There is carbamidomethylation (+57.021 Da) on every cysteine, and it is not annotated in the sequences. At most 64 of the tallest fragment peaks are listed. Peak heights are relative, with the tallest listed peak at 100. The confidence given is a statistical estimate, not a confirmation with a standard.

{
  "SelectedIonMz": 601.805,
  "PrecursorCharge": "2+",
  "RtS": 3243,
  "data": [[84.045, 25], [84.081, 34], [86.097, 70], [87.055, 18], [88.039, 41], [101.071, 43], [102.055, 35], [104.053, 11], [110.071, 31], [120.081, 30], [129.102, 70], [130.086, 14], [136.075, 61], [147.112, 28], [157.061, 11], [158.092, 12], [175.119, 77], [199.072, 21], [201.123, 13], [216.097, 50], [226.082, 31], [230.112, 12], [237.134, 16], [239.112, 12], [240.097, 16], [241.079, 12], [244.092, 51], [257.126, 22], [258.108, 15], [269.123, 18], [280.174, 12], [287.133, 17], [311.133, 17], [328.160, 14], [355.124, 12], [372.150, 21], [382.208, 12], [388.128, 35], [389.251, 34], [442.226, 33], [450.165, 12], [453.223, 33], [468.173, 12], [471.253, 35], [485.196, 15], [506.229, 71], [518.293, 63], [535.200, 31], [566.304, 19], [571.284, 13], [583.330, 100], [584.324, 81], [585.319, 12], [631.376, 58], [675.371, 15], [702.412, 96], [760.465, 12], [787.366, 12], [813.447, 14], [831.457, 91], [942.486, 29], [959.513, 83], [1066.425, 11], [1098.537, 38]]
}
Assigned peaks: {"y1": 175.119, "y3": 389.251, "y4": 518.293, "y5": 631.376, "y6": 702.412, "y7": 831.457, "y8": 959.513, "b2": 244.092, "b3": 372.150, "y1-NH3": 158.092, "y7-H2O": 813.447, "y8-NH3": 942.486, "y8-H2O 2+": 471.253, "b2-H2O": 226.082, "b3-NH3": 355.124, "a1": 87.055, "a2": 216.097, "int EQ-CO": 230.112, "int EQ-H2O": 240.097, "int EQ": 258.108, "int QEAI": 442.226, "Imm-E-H2O": 84.045, "Imm-L/I": 86.097, "Imm-Q": 101.071, "Imm-E": 102.055}
Sequences that fit:
1. NEQEAIELTR, confident, 99%
Modifications: none | Elemental formula: C49H83N15O20 | Calculated monoisotopic mass: 1201.5939 Da | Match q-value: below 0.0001 | From protein: Propionyl-CoA carboxylase (BATR1942_07155, A0ABM5LWY5) | Species: Bacillus atrophaeus

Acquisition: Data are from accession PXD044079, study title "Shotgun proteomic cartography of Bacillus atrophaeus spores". The sample was prepared from Bacillus atrophaeus ATCC 9372. Digest: trypsin. The data come from Q Exactive HF.